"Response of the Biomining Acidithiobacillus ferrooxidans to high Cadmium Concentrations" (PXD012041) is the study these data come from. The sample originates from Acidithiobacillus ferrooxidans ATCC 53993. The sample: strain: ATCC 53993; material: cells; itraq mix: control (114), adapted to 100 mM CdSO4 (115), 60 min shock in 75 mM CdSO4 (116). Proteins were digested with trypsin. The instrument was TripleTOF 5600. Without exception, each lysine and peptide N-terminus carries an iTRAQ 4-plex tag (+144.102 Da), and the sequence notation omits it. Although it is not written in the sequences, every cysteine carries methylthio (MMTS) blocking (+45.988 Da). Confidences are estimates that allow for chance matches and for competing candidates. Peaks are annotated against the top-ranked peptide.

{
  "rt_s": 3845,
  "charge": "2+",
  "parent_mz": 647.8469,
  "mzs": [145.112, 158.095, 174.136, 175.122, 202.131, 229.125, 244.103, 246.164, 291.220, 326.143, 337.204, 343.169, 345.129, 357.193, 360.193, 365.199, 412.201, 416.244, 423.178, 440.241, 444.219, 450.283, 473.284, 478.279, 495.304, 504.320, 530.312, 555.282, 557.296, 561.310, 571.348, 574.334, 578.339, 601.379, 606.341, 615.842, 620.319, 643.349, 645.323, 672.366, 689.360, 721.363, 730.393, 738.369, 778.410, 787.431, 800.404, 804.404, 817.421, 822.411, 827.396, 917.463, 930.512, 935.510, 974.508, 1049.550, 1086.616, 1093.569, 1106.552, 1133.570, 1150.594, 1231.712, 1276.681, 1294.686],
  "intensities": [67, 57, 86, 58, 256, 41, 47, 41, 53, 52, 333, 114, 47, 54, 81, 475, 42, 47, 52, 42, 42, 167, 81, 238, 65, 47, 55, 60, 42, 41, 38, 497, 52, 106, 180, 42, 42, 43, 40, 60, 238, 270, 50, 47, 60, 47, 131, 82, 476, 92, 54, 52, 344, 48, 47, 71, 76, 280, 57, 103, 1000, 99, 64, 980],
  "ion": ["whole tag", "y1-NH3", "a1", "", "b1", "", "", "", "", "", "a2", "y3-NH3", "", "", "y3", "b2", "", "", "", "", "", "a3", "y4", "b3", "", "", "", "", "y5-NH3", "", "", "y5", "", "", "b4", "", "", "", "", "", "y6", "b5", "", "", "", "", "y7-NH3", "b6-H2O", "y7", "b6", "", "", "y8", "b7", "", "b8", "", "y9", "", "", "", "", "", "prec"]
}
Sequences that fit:
#1 GYLQDTLNAR | 99%
Bond coverage: 8 of 9; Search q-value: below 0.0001; Residues whose order the peaks leave open: A9-R10